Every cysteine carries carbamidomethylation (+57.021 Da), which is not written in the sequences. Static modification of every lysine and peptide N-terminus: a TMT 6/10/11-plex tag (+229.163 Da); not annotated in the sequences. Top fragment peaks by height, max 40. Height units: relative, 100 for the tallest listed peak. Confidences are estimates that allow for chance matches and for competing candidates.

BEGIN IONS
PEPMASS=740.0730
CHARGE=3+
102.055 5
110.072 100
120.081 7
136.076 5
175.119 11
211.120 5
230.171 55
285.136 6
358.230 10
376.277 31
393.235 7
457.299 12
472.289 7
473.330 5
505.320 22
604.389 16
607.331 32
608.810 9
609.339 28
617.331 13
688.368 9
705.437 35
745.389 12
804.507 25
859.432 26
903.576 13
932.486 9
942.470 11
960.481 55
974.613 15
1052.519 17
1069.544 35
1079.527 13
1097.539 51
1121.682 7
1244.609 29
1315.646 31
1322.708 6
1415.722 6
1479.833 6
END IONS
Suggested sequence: QVCAGNTHFAVVTVEK (0.99)
Mods: only the fixed ones | Monoisotopic mass: 2217.1982 Da | Mass error: -0.4 ppm | Matched intensity: 82% | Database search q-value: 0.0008 | Protein match: Serine/threonine-protein kinase Nek9 (NEK9, Q8TD19) | Organism: Homo sapiens | Measured neutral mass: 2217.197 Da
Annotated peaks:
376.28  y1
505.32  y2
604.39  y3
705.44  y4
804.51  y5
903.58  y6
974.61  y7
1121.68  y8
358.23  b1
457.30  b2
617.33  b3
688.37  b4
745.39  b5
859.43  b6
960.48  b7
1097.54  b8
1244.61  b9
1315.65  b10
942.47  b7-H2O
1079.53  b8-H2O
932.49  a7
1069.54  a8
285.14  int HF
102.06  E immonium
110.07  H immonium
120.08  F immonium
230.17  whole tag

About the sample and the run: The sample was sourced from Homo sapiens. Experimental condition: strain: iPSC line with NKX2-1 GFP and SFTPC tdTomato reporters; material: iPSC-derived alveolar epithelial type 2 cells; genotype: doxycycline-inducible KRAS G12D in AAVS1; extract: whole proteome; tmt mix: doxycycline vs vehicle. The proteins were cleaved with trypsin. The experiment used Q Exactive HF-X as its mass spectrometer. The software merged each recognised isotope cluster into one peak at charge 1.